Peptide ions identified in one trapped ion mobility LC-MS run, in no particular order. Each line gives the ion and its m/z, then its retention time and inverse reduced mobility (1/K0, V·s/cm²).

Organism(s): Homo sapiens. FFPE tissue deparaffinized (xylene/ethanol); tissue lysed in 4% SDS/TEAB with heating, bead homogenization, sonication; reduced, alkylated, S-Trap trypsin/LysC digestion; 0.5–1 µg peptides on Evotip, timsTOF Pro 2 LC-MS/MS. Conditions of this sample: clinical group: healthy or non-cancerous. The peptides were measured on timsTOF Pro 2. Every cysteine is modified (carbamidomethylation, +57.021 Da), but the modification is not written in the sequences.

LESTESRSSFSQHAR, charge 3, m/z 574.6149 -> 1/K0 0.833, RT 5.1 min
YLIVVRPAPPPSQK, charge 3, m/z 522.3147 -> 1/K0 0.765, RT 15.6 min
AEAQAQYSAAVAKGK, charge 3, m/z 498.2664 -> 1/K0 0.780, RT 6.6 min
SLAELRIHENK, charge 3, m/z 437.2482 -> 1/K0 0.705, RT 9.1 min
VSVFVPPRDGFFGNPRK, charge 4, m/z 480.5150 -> 1/K0 0.770, RT 22.1 min
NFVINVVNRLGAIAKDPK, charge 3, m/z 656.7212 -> 1/K0 0.886, RT 32.0 min
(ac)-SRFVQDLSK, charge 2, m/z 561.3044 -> 1/K0 0.870, RT 20.0 min
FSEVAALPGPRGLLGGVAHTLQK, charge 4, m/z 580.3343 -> 1/K0 0.863, RT 29.4 min
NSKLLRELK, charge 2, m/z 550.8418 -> 1/K0 0.879, RT 21.6 min
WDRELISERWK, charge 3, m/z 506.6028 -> 1/K0 0.789, RT 17.4 min
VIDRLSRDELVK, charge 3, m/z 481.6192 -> 1/K0 0.784, RT 10.4 min
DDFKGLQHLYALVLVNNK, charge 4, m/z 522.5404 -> 1/K0 0.796, RT 33.3 min
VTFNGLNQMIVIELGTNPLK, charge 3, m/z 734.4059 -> 1/K0 0.948, RT 39.7 min
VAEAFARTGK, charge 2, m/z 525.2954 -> 1/K0 0.829, RT 5.6 min
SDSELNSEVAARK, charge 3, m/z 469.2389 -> 1/K0 0.746, RT 6.8 min
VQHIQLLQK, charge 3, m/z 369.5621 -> 1/K0 0.711, RT 10.9 min